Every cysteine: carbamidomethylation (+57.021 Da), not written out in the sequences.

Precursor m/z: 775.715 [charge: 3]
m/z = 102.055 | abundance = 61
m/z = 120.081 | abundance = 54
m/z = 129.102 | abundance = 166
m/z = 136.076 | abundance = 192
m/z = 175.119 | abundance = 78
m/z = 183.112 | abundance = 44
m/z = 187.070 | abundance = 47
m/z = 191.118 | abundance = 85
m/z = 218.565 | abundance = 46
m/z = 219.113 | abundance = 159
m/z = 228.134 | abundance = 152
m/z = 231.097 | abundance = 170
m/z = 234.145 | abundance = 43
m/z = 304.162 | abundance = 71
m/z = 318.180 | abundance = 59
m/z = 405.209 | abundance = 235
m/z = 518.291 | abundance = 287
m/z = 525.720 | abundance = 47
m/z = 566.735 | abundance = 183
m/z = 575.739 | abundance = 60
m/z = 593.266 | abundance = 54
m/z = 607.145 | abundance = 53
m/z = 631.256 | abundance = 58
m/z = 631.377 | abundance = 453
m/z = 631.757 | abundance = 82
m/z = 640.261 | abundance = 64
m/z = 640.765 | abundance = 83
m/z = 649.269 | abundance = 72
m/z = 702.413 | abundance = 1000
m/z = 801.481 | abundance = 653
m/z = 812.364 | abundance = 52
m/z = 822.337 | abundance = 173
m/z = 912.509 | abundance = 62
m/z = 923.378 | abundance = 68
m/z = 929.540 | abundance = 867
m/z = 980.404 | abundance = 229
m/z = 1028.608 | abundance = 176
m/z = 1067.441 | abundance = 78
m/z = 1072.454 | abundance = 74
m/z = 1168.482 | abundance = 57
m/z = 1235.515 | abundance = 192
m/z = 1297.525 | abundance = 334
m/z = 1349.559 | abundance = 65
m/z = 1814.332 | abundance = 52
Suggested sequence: YSRGENDTGSTEVQVALITER
Certainty: 99%
Calculated mass: 2324.1244 Da
Backbone bonds with an ion: 15 of 20
Peak assignments:
102.055: imm. E
136.076: imm. Y
175.119: y1
187.070: internal GE
228.134: internal VQ
231.097: internal TE
304.162: y2
405.209: y3
518.291: y4
575.739: b11-H2O++
593.266: b5
631.377: y5
640.261: b12-H2O++
640.765: b12-H2O++ M+1
649.269: b12++
702.413: y6
801.481: y7
812.364: b15++
822.337: b7
912.509: y8-NH3
923.378: b8
929.540: y8
980.404: b9
1028.608: y9
1067.441: b10
1168.482: b11
1297.525: b12

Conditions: Recorded for this sample: organism: microbial mat metagenome (Epsilon- and Gammaproteobacteria); material: filamentous microbial biofilm; setting: shallow-water marine gas vent, about 3 m depth; extract: total protein, Laemmli buffer and urea, in-gel trypsin digest; method: label-free nanoLC-MS/MS, C18, Q Exactive HF, data-dependent acquisition. enzyme=trypsin.